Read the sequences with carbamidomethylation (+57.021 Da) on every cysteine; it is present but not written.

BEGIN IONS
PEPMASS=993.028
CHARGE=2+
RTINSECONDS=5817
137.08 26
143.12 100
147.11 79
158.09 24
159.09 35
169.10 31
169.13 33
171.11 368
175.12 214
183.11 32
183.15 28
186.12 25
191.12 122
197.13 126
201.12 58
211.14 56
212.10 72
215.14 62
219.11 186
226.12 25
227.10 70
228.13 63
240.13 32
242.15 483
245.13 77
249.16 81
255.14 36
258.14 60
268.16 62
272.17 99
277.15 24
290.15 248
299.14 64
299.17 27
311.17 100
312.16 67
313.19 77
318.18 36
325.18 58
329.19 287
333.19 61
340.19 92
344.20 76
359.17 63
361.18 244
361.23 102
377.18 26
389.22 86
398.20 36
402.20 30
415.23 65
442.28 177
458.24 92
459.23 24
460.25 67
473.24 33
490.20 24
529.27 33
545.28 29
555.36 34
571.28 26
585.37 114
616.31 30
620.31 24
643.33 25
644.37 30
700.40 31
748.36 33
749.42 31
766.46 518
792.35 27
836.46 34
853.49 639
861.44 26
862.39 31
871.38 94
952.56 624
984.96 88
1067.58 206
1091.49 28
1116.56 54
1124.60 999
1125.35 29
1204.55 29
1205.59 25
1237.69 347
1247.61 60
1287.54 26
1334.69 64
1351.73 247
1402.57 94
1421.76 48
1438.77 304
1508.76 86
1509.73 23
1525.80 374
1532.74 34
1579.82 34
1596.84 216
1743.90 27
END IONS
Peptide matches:
1. VAAFASSNLGDVSPNILGPR | 99%
PTMs: none
Bond coverage: 17 of 19
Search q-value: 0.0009
Residues whose order the peaks leave open: V1-A2, P14-N15
Interpreted peaks: 143.12 is a_2, 158.09 is y_1-NH3, 171.11 is b_2, 175.12 is y_1, 191.12 is int(AF-CO), 212.10 is int(PN), 219.11 is int(AF), 228.13 is int(NL), 242.15 is b_3, 255.14 is y_2-NH3, 268.16 is int(LGP), 272.17 is y_2, 290.15 is int(AAF), 299.14 is int(SPN), 312.16 is y_3-NH3, 325.18 is int(PNI), 329.19 is y_3, 361.23 is a_4, 377.18 is int(AFAS), 389.22 is b_4, 398.20 is int(VSPN), 402.20 is int(SSNL), 442.28 is y_4, 460.25 is b_5, 529.27 is b_6-H2O, 555.36 is y_5, 616.31 is b_7-H2O, 748.36 is b_8, 749.42 is y_7-NH3, 766.46 is y_7, 836.46 is y_8-NH3, 853.49 is y_8, 861.44 is b_9, 952.56 is y_9, 1067.58 is y_10, 1124.60 is y_11, 1237.69 is y_12, 1334.69 is y_13-NH3, 1351.73 is y_13, 1438.77 is y_14, 1508.76 is y_15-NH3, 1525.80 is y_15, 1596.84 is y_16, 1743.90 is y_17

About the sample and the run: Sample details: organism: human gut metagenome; material: feces. Cleaved with trypsin. Spectra from Q Exactive HF.